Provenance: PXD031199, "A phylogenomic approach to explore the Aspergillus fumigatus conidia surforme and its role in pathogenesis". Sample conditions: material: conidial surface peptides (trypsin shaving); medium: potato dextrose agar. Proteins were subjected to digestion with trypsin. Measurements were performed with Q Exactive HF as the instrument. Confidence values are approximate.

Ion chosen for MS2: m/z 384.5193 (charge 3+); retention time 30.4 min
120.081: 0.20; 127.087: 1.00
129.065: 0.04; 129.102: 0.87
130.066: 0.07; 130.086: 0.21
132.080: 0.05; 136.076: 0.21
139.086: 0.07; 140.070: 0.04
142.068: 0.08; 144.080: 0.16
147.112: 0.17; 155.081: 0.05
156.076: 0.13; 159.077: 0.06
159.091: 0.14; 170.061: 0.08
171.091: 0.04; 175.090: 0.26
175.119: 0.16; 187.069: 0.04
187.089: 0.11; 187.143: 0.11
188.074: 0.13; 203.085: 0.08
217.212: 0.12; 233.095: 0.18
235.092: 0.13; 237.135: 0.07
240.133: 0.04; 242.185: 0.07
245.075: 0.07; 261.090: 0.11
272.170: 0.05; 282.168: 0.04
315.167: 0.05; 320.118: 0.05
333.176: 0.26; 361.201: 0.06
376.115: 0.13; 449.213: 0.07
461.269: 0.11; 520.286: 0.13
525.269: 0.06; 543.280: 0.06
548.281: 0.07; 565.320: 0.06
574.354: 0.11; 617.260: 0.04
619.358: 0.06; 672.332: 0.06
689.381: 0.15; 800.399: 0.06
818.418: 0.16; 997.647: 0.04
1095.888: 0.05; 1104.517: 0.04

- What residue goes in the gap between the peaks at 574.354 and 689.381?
  Observed difference: 115.027. Matching residue: aspartate (D). Residue mass: 115.027.

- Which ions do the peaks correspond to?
  129.102 = y(1)-H2O; 130.066 = y(2)-NH3^2; 130.086 = y(1)-NH3; 147.112 = y(1); 175.090 = a(2); 203.085 = b(2); 315.167 = y(3)-H2O; 333.176 = y(3); 376.115 = int(MED); 461.269 = y(4); 574.354 = y(5); 689.381 = y(6); 818.418 = y(7)

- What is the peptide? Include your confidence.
  AMMEDLKGEK - confident, 99%